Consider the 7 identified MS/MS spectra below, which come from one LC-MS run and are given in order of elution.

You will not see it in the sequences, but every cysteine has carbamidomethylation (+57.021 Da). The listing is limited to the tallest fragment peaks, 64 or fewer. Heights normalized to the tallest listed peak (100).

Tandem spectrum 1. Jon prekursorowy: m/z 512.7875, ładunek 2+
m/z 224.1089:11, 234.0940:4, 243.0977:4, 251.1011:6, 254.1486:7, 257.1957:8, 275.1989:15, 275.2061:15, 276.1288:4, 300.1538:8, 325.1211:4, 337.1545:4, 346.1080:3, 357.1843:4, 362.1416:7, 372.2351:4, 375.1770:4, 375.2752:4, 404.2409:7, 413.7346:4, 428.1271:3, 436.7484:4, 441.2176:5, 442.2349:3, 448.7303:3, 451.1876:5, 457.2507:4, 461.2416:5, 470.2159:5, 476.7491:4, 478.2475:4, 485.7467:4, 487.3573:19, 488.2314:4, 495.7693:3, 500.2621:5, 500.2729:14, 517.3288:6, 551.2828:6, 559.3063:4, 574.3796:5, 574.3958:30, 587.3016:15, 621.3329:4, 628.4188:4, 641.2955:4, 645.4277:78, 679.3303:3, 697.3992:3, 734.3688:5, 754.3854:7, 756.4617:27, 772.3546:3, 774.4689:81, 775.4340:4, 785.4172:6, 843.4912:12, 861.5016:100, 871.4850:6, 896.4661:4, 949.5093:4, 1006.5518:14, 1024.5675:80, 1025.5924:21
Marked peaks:
- 275.2061: y(2)
- 487.3573: y(4)
- 574.3958: y(5)
- 645.4277: y(6)
- 774.4689: y(7)
- 861.5016: y(8)
- 251.1011: b(2)
- 451.1876: b(4)
- 257.1957: y(2)-H2O
- 756.4617: y(7)-H2O
- 843.4912: y(8)-H2O
- 1024.5675: precursor
Rank 1: YSEASLVKK
Chance of being right: 99%
Lower-ranked matches: -
Chemical formula: C46H77N11O15
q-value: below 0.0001

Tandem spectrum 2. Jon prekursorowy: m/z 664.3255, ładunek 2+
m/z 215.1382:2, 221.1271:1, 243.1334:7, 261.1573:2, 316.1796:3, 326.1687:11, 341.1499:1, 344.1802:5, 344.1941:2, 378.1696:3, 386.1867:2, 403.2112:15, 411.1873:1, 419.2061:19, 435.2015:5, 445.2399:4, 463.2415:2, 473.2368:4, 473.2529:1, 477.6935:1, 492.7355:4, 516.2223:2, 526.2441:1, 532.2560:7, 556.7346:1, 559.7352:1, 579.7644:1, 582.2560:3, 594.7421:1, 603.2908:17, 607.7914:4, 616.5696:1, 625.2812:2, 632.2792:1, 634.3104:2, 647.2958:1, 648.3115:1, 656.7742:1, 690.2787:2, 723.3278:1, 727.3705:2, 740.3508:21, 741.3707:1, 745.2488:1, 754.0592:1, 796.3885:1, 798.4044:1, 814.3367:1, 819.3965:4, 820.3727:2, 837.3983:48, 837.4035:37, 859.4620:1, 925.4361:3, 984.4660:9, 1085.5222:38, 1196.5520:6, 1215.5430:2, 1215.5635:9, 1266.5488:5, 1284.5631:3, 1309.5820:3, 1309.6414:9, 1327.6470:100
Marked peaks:
- 403.2112: y(3)
- 532.2560: y(4)
- 603.2908: y(5)
- 740.3508: y(6)
- 837.4035: y(7)
- 419.2061: y(7)^2+
- 984.4660: y(8)
- 492.7355: y(8)^2+
- 1085.5222: y(9)
- 607.7914: y(10)^2+
- 243.1334: b(2)
- 344.1802: b(3)
- 796.3885: b(7)
- 925.4361: b(8)
- 386.1867: y(3)-NH3
- 723.3278: y(6)-NH3
- 819.3965: y(7)-H2O
- 820.3727: y(7)-NH3
- 1196.5520: y(10)-H2O
- 326.1687: b(3)-H2O
- 473.2368: b(4)-H2O
- 215.1382: a(2)
- 1327.6470: precursor
Rank 1: IETFPHAEPMR
Chance of being right: 99%
Lower-ranked matches: -
Chemical formula: C59H90N16O17S
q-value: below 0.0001

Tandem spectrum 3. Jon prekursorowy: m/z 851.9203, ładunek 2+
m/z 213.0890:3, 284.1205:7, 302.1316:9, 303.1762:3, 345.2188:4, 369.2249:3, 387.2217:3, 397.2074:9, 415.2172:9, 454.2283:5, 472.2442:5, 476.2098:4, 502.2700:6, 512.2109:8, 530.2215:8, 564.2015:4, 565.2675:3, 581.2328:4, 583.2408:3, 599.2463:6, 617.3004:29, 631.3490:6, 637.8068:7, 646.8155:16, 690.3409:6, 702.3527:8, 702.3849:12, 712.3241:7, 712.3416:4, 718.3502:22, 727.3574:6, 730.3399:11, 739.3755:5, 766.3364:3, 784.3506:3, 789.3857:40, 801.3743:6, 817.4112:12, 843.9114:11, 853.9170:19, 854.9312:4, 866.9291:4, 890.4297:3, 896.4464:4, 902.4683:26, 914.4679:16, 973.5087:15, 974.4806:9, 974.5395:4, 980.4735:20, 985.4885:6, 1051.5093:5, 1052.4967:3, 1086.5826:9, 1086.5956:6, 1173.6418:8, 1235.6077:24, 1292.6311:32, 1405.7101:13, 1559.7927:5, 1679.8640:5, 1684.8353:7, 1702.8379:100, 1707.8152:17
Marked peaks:
- 303.1762: y(3)
- 502.2700: y(5)
- 617.3004: y(6)
- 718.3502: y(7)
- 789.3857: y(8)
- 902.4683: y(9)
- 973.5087: y(10)
- 1086.5956: y(11)
- 1173.6418: y(12)
- 530.2215: b(6)
- 730.3399: b(8)
- 801.3743: b(9)
- 914.4679: b(10)
- 985.4885: b(11)
- 512.2109: b(6)-H2O
- 599.2463: b(7)-H2O
- 712.3241: b(8)-H2O
- 784.3506: b(9)-NH3
- 896.4464: b(10)-H2O
- 1702.8379: precursor
Rank 1: GQGASESLALATDAQGAR
Chance of being right: 99%
Lower-ranked matches: -
Chemical formula: C68H115N23O28
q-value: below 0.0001

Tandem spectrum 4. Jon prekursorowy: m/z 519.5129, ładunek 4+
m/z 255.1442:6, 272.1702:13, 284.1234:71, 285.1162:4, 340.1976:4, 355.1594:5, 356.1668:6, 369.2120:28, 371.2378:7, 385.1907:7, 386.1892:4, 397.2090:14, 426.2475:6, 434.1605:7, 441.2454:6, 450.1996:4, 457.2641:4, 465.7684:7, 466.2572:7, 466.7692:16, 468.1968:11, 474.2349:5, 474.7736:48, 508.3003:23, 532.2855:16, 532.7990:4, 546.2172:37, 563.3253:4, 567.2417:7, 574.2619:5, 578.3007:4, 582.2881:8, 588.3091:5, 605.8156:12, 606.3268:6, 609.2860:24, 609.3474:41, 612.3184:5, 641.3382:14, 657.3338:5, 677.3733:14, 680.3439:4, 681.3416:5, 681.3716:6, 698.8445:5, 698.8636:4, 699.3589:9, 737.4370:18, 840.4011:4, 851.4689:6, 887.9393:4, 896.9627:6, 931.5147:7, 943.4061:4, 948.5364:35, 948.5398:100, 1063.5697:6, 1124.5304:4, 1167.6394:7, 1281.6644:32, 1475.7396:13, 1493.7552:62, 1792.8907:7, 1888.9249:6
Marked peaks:
- 272.1702: y(2)
- 371.2378: y(3)
- 508.3003: y(4)
- 609.3474: y(5)
- 737.4370: y(6)
- 851.4689: y(7)
- 426.2475: y(7)^2+
- 948.5364: y(8)
- 474.7736: y(8)^2+
- 1063.5697: y(9)
- 532.2855: y(9)^2+
- 605.8156: y(10)^2+
- 1281.6644: y(11)
- 641.3382: y(11)^2+
- 698.8445: y(12)^2+
- 1493.7552: y(13)
- 1792.8907: y(16)
- 896.9627: y(16)^2+
- 582.2881: b(6)
- 931.5147: y(8)-NH3
- 465.7684: y(8)-H2O^2+
- 466.2572: y(8)-NH3^2+
- 1475.7396: y(13)-H2O
- 887.9393: y(16)-H2O^2+
- 255.1442: a(3)
- 284.1234: int(PAD)
- 340.1976: int(PNK)
- 355.1594: int(APAD)
- 397.2090: int(PADI)
- 441.2454: int(PNKT)
- 546.2172: int(PDAFD)
- 578.3007: int(PNKTH)
- 609.2860: int(PADIPD)
- 677.3733: int(PNKTHV)
Rank 1: NAPADIPDAFDPNKTHVPR
Chance of being right: 99%
Lower-ranked matches: -
Chemical formula: C91H139N27O29
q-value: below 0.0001

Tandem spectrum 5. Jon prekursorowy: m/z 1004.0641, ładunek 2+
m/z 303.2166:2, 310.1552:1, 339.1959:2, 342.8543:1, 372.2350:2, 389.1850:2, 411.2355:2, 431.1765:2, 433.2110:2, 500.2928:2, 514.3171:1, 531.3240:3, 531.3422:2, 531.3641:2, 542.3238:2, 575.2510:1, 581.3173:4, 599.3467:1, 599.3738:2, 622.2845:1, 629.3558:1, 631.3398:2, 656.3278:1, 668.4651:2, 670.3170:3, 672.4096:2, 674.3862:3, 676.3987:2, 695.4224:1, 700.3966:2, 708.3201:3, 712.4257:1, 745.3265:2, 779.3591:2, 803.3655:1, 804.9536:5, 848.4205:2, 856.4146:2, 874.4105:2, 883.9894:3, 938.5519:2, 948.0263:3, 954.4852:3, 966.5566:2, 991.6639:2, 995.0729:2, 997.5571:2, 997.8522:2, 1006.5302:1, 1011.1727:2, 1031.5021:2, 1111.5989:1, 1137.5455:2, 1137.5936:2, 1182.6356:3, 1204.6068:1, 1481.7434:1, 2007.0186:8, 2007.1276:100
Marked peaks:
- 303.2166: y(2)
- 531.3240: y(4)
- 1111.5989: y(9)
- 1182.6356: y(10)
- 804.9536: y(14)^2+
- 599.3467: b(6)
- 712.4257: b(7)
- 995.0729: precursor-H2O^2+
Rank 1: IEGVTVILASHQLDEVKR
Chance of being right: 90%
Lower-ranked matches: -
Chemical formula: C88H151N25O28
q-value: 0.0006

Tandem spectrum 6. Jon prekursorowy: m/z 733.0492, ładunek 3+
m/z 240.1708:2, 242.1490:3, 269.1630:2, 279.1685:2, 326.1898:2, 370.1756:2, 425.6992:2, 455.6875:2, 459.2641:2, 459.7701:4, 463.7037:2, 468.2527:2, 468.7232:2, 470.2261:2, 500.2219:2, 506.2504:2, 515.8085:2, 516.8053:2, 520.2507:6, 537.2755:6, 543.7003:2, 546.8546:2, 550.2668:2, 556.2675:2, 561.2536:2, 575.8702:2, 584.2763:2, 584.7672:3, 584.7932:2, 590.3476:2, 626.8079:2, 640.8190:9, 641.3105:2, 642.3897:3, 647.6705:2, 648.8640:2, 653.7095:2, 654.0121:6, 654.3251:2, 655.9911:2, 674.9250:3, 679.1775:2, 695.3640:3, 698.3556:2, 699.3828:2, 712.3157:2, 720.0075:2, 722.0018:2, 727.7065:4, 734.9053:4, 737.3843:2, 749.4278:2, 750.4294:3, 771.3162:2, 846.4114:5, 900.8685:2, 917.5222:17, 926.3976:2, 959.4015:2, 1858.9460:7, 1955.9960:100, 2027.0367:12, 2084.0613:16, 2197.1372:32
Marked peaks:
- 537.2755: y(5)
- 749.4278: y(7)
- 917.5222: y(9)
- 459.2641: y(9)^2+
- 515.8085: y(10)^2+
- 1858.9460: y(17)
- 1955.9960: y(18)
- 2027.0367: y(19)
- 2084.0613: y(20)
- 242.1490: b(3)
- 584.2763: b(11)^2+
- 640.8190: b(12)^2+
- 520.2507: y(5)-NH3
- 2197.1372: precursor
Rank 1: LGAPEDFATQHLPAVLGSFAR
Chance of being right: 90%
Lower-ranked matches: -
Chemical formula: C100H153N27O29
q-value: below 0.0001

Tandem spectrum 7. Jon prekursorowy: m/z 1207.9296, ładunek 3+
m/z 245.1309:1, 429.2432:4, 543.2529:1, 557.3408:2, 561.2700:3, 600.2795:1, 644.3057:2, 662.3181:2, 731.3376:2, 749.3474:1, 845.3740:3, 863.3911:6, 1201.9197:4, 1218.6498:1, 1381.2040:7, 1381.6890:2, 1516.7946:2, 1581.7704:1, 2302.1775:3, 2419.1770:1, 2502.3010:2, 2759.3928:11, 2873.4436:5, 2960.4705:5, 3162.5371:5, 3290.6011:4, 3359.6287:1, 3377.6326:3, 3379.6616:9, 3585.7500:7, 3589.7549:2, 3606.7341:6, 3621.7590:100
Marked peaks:
- 429.2432: y(4)
- 557.3408: y(5)
- 1218.6498: y(11)
- 1516.7946: y(14)
- 2302.1775: y(21)
- 2502.3010: y(23)
- 2759.3928: y(25)
- 2873.4436: y(26)
- 2960.4705: y(27)
- 3162.5371: y(29)
- 1581.7704: y(29)^2+
- 3377.6326: y(31)
- 245.1309: b(2)
- 561.2700: b(5)
- 662.3181: b(6)
- 749.3474: b(7)
- 863.3911: b(8)
- 3290.6011: b(30)
- 3359.6287: y(31)-H2O
- 543.2529: b(5)-H2O
- 644.3057: b(6)-H2O
- 731.3376: b(7)-H2O
- 845.3740: b(8)-H2O
- 1201.9197: precursor-H2O^3+
- 3621.7590: precursor
Rank 1: MISQTTSNPCSISQWAALEALNGTQDFIKPNAK
Chance of being right: 90%
Lower-ranked matches: -
Chemical formula: C156H249N43O52S2
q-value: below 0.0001

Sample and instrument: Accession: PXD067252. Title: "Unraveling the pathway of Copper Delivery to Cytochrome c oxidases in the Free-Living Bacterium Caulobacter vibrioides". The sample analysed here came from Caulobacter vibrioides NA1000. Sample conditions: strain: NA1000; material: whole cells. Protease: trypsin. The experiment used timsTOF Pro as its mass spectrometer.